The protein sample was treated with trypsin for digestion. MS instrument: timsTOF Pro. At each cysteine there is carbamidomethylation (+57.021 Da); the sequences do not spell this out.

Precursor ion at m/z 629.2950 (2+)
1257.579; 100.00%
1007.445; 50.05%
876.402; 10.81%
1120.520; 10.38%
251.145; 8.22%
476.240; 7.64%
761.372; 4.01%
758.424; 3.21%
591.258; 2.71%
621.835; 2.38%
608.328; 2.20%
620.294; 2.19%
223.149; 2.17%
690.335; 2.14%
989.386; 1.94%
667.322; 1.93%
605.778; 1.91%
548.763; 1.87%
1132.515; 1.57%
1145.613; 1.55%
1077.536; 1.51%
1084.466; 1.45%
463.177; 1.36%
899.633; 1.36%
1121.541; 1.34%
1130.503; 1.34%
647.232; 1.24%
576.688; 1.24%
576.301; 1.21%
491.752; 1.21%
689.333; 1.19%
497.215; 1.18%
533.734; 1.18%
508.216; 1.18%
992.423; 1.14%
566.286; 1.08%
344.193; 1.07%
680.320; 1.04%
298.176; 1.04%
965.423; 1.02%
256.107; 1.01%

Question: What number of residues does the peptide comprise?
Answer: The peptide has 11 residues.

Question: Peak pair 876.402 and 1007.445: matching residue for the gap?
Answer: The distance between the peaks is 131.043, which fits the residue mass of methionine (M), 131.040.

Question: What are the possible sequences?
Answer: HIMDAVDDSVR
Reliability: 0.99

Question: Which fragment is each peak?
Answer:
- 251.145: b2
- 344.193: y3-NH3
- 476.240: y4
- 497.215: b4
- 620.294: parent-H2O^2
- 667.322: b6
- 690.335: y6
- 761.372: y7
- 876.402: y8
- 1007.445: y9
- 1120.520: y10
- 1257.579: parent

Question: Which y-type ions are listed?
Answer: y4, y6, y7, y8, y9 and y10.

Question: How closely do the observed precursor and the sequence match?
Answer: -5.2 ppm, based on a calculated m/z of 629.2982.

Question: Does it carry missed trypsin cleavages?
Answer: There are none.

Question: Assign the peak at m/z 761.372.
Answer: The m/z 761.372 peak is y7, meaning the last 7 residues (AVDDSVR), charge 1+.